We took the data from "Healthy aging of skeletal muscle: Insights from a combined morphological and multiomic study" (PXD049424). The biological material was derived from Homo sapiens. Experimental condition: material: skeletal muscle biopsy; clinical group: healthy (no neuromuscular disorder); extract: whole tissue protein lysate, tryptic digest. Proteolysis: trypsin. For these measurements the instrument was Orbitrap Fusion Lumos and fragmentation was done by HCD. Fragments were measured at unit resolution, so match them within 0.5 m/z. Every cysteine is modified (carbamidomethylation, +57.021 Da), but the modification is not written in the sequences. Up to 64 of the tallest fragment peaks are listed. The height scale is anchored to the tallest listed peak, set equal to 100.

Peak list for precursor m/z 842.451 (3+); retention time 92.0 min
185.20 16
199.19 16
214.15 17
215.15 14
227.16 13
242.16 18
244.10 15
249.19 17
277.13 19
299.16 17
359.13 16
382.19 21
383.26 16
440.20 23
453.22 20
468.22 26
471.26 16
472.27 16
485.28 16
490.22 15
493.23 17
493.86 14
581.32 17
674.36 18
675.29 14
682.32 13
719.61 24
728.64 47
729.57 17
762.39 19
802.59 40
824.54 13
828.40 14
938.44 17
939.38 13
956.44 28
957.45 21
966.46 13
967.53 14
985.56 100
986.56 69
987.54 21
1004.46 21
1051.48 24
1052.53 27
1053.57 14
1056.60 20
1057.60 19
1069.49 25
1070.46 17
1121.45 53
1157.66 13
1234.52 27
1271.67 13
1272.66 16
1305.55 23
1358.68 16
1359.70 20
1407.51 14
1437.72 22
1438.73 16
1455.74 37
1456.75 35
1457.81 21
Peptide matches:
1. QIGWLTEQLPSGGTAPTLALLTEK isolated at M+1	possible, 60%
2. QIGWLTEQ(deam)LPSGGTAPTLALLTEK	unlikely, 20%
The 1 Da shift has two readings: isotope or deamidation.
Annotated peaks, taking the likeliest candidate: 214.15 a2, 242.16 b2, 299.16 b3, 359.13 y3-H2O, 468.22 b4-NH3, 472.27 y4-H2O, 485.28 b4, 490.22 y4, 493.23 y9(2+), 581.32 b5-NH3, 674.36 y6, 682.32 b6-NH3, 728.64 y15(2+), 828.40 b7, 938.44 b8-H2O, 956.44 b8, 957.45 b8 isotope, 967.53 y9-H2O, 985.56 y9, 986.56 y9 isotope, 1051.48 b9-H2O, 1052.53 b9-NH3, 1053.57 b9-NH3 isotope, 1056.60 y10, 1069.49 b9, 1070.46 b9 isotope, 1157.66 y11, 1271.67 y13, 1358.68 y14, 1437.72 y15-H2O, 1438.73 y15-H2O isotope, 1455.74 y15, 1456.75 y15 isotope